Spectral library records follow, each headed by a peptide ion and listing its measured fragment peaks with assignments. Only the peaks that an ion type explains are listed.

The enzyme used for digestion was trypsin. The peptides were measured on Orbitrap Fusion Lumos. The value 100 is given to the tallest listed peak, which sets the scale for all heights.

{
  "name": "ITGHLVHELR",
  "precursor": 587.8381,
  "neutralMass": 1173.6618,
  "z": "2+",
  "productMz": [110.068,158.093,175.119,187.144,197.128,215.138,244.166,288.203,296.135,308.170,381.224,409.218,494.309,522.298,554.304,578.829,653.371,766.454,887.474,903.516,960.527,1061.593],
  "abundance": [37,9,63,20,13,25,9,36,15,8,17,26,9,18,48,9,94,96,8,52,88,100],
  "annotation": ["immonium H","y1-NH3","y1","a2","b2-H2O","b2","a3","y2","int(TGH)","int(GHL)","a4","b4","a5","b5","y4","prec-H2O 2+","y5","y6","b8","y7","y8","y9"]
}
Assignment confidence: very strong, 99%

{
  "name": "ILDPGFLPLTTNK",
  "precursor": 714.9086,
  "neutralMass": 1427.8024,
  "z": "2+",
  "productMz": [129.102,130.086,147.112,155.081,183.149,185.092,187.143,197.129,199.180,201.123,211.144,213.087,215.139,227.175,229.118,261.156,270.109,294.181,302.150,312.192,318.181,337.196,342.202,362.204,413.240,415.235,417.177,463.252,512.287,527.282,576.331,643.340,655.378,656.365,673.389,768.462,786.473,933.540,990.560,1069.602,1070.590,1087.618,1202.643],
  "abundance": [8,2,5,10,3,4,2,2,30,3,4,4,2,12,3,6,9,4,27,4,2,1,11,9,3,13,7,14,3,4,2,2,8,11,100,2,26,10,23,3,2,61,13],
  "annotation": ["y1-H2O","y1-NH3","y1","int(PG)","int(LP-CO)","int(DP-CO)","int(LT-CO)","int(LT-H2O)","a2","int(LD-CO)","int(LP)","int(DP)","int(LT)","b2","int(LD)","y2","int(DPG)","int(PLT-H2O)","int(PGF)","int(PLT)","int(GFL)","y6 2+","b3","y3","int(PLTT)","int(PGFL)","int(DPGF)","y4","int(PGFLP)","int(PLTTN)","y5","b6","y6-H2O","y6-NH3","y6","y7-H2O","y7","y8","y9","y10-H2O","y10-NH3","y10","y11"]
}
Assignment confidence: very strong, 99%